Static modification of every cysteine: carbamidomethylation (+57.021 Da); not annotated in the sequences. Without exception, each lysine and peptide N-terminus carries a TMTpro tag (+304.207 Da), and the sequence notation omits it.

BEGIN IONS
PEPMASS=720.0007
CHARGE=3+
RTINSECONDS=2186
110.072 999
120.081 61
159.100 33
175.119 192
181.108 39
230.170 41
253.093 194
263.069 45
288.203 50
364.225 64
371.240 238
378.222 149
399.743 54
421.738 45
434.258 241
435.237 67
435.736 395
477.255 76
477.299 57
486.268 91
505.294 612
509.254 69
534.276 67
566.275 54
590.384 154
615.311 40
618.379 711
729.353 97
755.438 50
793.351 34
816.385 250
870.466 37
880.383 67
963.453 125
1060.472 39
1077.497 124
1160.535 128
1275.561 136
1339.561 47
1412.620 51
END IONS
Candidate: EAIHDM(+15.99)NFSNEDM(+15.99)IR
Estimated probability: 0.99
Mods: oxidation on M6 and oxidation on M13 | Intensity explained: 87% | Neutral mass: 2156.980 Da | Residues the ladder does not order: N10-D12
Fragment matches: 175.119 = y1, 288.203 = y2, 435.237 = y3, 793.351 = y6, 880.383 = y7, 434.258 = b1, 505.294 = b2, 618.379 = b3, 755.438 = b4, 378.222 = b4^2, 870.466 = b5, 435.736 = b5^2, 509.254 = b6^2, 566.275 = b7^2, 371.240 = y3-CH4SO, 486.268 = y4-CH4SO, 615.311 = y5-CH4SO, 729.353 = y6-CH4SO, 816.385 = y7-CH4SO, 963.453 = y8-CH4SO, 1077.497 = y9-CH4SO, 1339.561 = y11-CH4SO, 477.299 = a2, 590.384 = a3, 253.093 = internal HD, 263.069 = internal DM(+15.99), 110.072 = imm H, 120.081 = imm F

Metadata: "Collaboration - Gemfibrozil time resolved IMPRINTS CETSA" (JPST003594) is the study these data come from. The sample under study is from Homo sapiens. Experimental condition: strain: PC3; fraction: 18. Digested with trypsin. Spectra from Q Exactive, fragmentation method HCD.